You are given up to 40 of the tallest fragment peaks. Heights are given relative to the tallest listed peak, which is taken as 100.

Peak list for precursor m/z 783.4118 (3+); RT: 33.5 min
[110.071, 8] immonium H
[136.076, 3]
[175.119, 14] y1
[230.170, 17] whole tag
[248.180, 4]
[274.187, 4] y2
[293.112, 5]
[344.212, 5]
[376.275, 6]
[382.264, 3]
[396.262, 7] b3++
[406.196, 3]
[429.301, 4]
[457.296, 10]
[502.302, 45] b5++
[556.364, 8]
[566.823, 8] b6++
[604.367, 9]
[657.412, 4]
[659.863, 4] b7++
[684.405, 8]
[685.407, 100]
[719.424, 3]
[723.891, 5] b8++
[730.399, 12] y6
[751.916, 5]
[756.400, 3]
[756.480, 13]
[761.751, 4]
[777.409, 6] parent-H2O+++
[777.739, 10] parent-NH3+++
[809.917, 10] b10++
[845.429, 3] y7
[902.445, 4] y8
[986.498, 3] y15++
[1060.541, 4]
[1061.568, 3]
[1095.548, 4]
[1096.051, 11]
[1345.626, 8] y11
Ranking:
1) [+229.1629]-FGK[+229.1629]PDEWQGDAFHTVR (confidence 0.99)
Modified residues: a TMT 6/10/11-plex tag on the N-terminus and a TMT 6/10/11-plex tag on K3 | Molecular formula: C102[13C]8H160N26[15N]2O29 | Calculated monoisotopic mass: 2347.2115 Da | Error: +0.9 ppm | Bonds covered: 10 of 15 | Observed mass: 2347.214 Da | Residues the ladder does not order: G2-K3, P4-D5, A11-T14

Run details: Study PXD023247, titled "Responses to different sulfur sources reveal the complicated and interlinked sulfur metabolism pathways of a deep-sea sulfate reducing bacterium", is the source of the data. Source organism: Oceanidesulfovibrio marinus. Sample details: run type: fraction series; strain: CS1; material: cells. Digestion of the proteins employed trypsin. The mass spectrometer used was Q Exactive Plus, with HCD as the fragmentation method.